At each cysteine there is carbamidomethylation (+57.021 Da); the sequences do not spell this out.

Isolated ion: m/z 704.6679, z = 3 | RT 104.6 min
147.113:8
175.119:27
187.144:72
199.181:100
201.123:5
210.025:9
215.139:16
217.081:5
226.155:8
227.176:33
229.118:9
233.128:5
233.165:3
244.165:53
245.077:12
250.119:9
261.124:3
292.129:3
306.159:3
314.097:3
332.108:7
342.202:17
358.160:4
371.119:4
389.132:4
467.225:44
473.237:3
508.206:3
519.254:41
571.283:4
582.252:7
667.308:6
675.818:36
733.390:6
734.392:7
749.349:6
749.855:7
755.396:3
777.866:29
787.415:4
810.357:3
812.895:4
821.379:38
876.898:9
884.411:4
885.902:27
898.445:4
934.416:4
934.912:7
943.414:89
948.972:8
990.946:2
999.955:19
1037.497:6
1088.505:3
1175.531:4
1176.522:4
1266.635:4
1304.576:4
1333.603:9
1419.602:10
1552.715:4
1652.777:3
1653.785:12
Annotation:
- 175.119: y1
- 467.225: y3
- 582.252: y4
- 810.357: y6
- 1037.497: y8
- 519.254: y8++
- 675.818: y11++
- 749.349: y12++
- 777.866: y13++
- 821.379: y14++
- 885.902: y15++
- 943.414: y16++
- 999.955: y17++
- 227.176: b2
- 342.202: b3
- 1333.603: y11-NH3
- 667.308: y11-NH3++
- 876.898: y15-H2O++
- 934.416: y16-H2O++
- 990.946: y17-H2O++
- 199.181: a2
- 201.123: LD-CO internal
- 217.081: ES internal
- 229.118: LD internal
- 245.077: DE internal
- 292.129: SGF internal
- 314.097: DES-H2O internal
- 332.108: DES internal
- 358.160: LDE internal
- 389.132: DESG internal
- 749.855: y12++ M+1
- 934.912: y16-H2O++ M+1
Proposed peptides:
1) ILDESGFPTDARVEDYER (confidence 0.99)
Modified residues: none
Chemical formula: C91H138N24O34
Monoisotopic mass: 2110.9807 Da
Precursor error: +0.5 ppm
Share of listed intensity explained: 68%
Cleavages seen: 12 of 17
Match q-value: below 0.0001
From protein: Mitochondrial RNA binding complex 1 subunit (LtaPh_3327400, A0A640KWS6)
Location: 821-838
Observed mass: 2110.982 Da
Order not fixed by the main ion series: P8-D10, A11-R12, V13-E14, Y16-E17

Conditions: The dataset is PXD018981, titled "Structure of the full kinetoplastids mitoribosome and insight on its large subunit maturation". Organisms in this study: Leishmania tarentolae and Trypanosoma cruzi cruzi. Proteins were cut into peptides with trypsin. The instrument in this experiment was Q Exactive; ions were fragmented by HCD.